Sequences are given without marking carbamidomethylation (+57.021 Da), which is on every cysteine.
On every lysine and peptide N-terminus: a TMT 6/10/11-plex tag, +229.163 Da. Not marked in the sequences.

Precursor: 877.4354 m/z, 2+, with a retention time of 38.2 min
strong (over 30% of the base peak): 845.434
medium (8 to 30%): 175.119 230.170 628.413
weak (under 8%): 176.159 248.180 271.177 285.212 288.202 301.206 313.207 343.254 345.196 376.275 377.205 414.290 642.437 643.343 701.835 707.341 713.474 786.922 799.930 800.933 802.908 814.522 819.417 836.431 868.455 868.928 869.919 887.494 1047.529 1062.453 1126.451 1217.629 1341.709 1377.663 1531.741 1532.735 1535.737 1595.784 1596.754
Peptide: M[Oxidation]CGICGSDLNLLR
Estimated confidence: very high
Molecular formula: C68[13C]4H125N20[15N]O23S3
Precursor mass error: +2.2 ppm
Matched intensity: 73%
Order taken from the database: G3-I4, G6-D8, L9-L11
Peak identities: [(175.119, "y(1)"), (230.170, "whole tag"), (271.177, "y(2)-17"), (288.202, "y(2)"), (377.205, "b(1)"), (628.413, "y(5)"), (643.343, "b(4)-64"), (707.341, "b(4)"), (845.434, "p-64^2"), (868.928, "p-17^2"), (887.494, "y(8)"), (1047.529, "y(9)"), (1062.453, "b(8)-64"), (1126.451, "b(8)"), (1217.629, "y(11)"), (1377.663, "y(12)")]

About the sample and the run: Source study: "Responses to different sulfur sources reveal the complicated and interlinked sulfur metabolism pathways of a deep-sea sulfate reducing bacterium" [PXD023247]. Origin (species): Oceanidesulfovibrio marinus. Sample conditions: run type: fraction series; strain: CS1; material: cells. Protease: trypsin. MS/MS on Q Exactive Plus, fragmentation by HCD.